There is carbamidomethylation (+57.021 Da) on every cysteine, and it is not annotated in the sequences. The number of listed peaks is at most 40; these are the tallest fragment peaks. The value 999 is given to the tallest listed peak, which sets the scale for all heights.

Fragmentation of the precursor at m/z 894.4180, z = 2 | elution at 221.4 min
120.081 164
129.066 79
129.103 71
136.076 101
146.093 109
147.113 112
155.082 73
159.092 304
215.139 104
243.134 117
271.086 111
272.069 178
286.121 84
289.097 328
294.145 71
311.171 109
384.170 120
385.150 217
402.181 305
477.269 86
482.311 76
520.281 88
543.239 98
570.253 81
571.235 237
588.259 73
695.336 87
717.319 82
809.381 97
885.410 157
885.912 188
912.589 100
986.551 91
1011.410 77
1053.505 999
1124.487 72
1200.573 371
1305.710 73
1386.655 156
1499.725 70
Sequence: QCLWFPFNSMSSGVK, probability 99%
Modifications: only the fixed ones; Elemental formula: C81H118N20O22S2; Theoretical neutral mass: 1786.8171 Da; Cleavages seen: 8 of 14; Source protein: Hepatocyte growth factor (HGF, P14210); Location: 95-109; Species: Homo sapiens; Measured neutral mass: 1786.821 Da; Residues the ladder does not order: Q1-C2, P6-F7, S9-M10, S11-V14
Peak labels: imm(F) at 120.081, y1-H2O at 129.103, y1 at 147.113, imm(W) at 159.092, b2-H2O at 271.086, b2-NH3 at 272.069, b2 at 289.097, b3-H2O at 384.170, b3-NH3 at 385.150, b3 at 402.181, y5 at 477.269, b4-H2O at 570.253, b4-NH3 at 571.235, b4 at 588.259, y7 at 695.336, b5-H2O at 717.319, y8 at 809.381, parent-H2O²⁺ at 885.410, parent-NH3²⁺ at 885.912, y10 at 1053.505, y11 at 1200.573, y12 at 1386.655, y13 at 1499.725

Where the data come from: Sample organism: Homo sapiens. Experimental condition: material: cell line; strain: A2780. Proteolysis was carried out with trypsin. The method of fragmentation was HCD.